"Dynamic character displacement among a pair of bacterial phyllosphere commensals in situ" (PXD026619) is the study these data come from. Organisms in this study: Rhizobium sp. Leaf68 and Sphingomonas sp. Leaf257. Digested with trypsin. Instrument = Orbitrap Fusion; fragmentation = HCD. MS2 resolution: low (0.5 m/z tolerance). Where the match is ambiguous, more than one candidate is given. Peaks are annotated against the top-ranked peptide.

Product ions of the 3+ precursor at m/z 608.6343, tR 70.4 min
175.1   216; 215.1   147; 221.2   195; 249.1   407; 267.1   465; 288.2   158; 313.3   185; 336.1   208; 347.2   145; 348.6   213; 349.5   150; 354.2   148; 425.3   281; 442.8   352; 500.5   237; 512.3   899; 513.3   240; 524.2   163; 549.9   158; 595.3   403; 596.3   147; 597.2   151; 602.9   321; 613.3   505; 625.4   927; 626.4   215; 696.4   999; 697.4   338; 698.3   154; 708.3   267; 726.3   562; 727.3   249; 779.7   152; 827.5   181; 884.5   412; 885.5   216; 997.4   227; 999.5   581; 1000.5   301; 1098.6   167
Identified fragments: y1 (175.1), y2 (288.2), y3 (425.3), y4 (512.3), y5 (625.4), y5 2+ (313.3), y6 (696.4), y6 2+ (348.6), y7 (827.5), y8 (884.5), y8 2+ (442.8), y9 (999.5), y9 2+ (500.5), y10 (1098.6), y10 2+ (549.9), y15 2+ (779.7), b2 (267.1), b3 (354.2), b6 (613.3), b7 (726.3), b10 (997.4), b2-H2O (249.1), b3-H2O (336.1), b5-H2O (524.2), b6-H2O (595.3), b7-H2O (708.3), prec-H2O 3+ (602.9), y4 isotope (513.3), b6-H2O isotope (596.3), y5 isotope (626.4), y6 isotope (697.4), b7 isotope (727.3), y8 isotope (885.5), y9 isotope (1000.5)
Likeliest peptide: EHSMGAIVDGMALSHLR [almost certain, 99%]
Theoretical neutral mass: 1822.8818 Da; Explained intensity: 92%; Backbone bonds with an ion: 13 of 16; Order not shown by the fragments: E1-H2, M4-A6